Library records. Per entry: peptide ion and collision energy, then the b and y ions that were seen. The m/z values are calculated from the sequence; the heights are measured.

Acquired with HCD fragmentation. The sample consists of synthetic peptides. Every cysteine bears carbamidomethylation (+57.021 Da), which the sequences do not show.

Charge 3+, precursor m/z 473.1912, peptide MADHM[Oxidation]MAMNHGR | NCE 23
175.119;4 (y1)
185.103;11 (y3++)
203.085;17 (b2)
232.140;15 (y2)
242.125;8 (y4++)
301.607;3 (b5++)
307.645;12 (y5++)
318.112;5 (b3)
343.164;4 (y6++)
367.127;6 (b6++)
369.199;22 (y3)
402.646;14 (b7++)
408.684;6 (y7++)
455.171;6 (b4)
482.202;15 (y8++)
483.242;44 (y4)
550.731;39 (y9++)
593.717;6 (b10++)
602.206;5 (b5)
608.244;82 (y10++)
614.283;34 (y5)
643.763;100 (y11++)
685.320;12 (y6)
733.247;11 (b6)
804.284;18 (b7)
816.360;3 (y7)
935.324;4 (b8)
1049.367;4 (b9)

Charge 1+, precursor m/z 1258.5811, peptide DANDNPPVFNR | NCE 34
175.119;12 (y1)
187.071;1 (b2)
289.162;3 (y2)
301.114;1 (b3)
416.141;2 (b4)
436.230;4 (y3)
530.184;4 (b5)
627.237;3 (b6)
632.352;4 (y5)
724.290;1 (b7)
729.404;44 (y6)
823.358;2 (b8)
843.447;100 (y7)
958.474;2 (y8)
970.427;1 (b9)
1072.517;1 (y9)
1143.554;29 (y10)

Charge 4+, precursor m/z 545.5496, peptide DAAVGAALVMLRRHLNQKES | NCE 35
106.050;14 (y1)
187.071;100 (b2)
235.092;2 (y2)
258.108;72 (b3)
357.177;5 (b4)
363.187;2 (y3)
414.198;1 (b5)
485.235;1 (b6)
491.246;1 (y4)
504.281;1 (y12+++)
541.975;2 (y13+++)
565.654;7 (y14+++)
584.321;1 (y9++)
589.333;9 (y15+++)
608.340;59 (y16+++)
640.863;1 (y10++)
641.363;20 (y17+++)
665.042;6 (y18+++)
706.383;3 (y11++)
755.917;8 (y12++)
812.459;8 (y13++)
847.978;11 (y14++)
883.496;6 (y15++)
912.007;45 (y16++)
961.541;1 (y17++)

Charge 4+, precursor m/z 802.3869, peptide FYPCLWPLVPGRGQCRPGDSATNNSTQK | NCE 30
147.113;15 (y1)
275.171;7 (y2)
311.139;10 (b2)
376.219;5 (y3)
463.251;4 (y4)
677.652;7 (y19+++)
710.675;3 (y20+++)
748.370;6 (y21+++)
780.721;100 (y22+++)
842.747;46 (y23+++)
863.422;6 (y8)
880.442;25 (y24+++)
933.785;20 (y25+++)
944.443;4 (b25+++)
950.454;17 (y9)
966.136;27 (y26+++)
967.448;13 (y18++)
1015.975;12 (y19++)
1020.491;6 (y27+++)
1170.577;39 (y22++)
1172.559;5 (b20++)
1176.591;3 (b9)
1263.617;11 (y23++)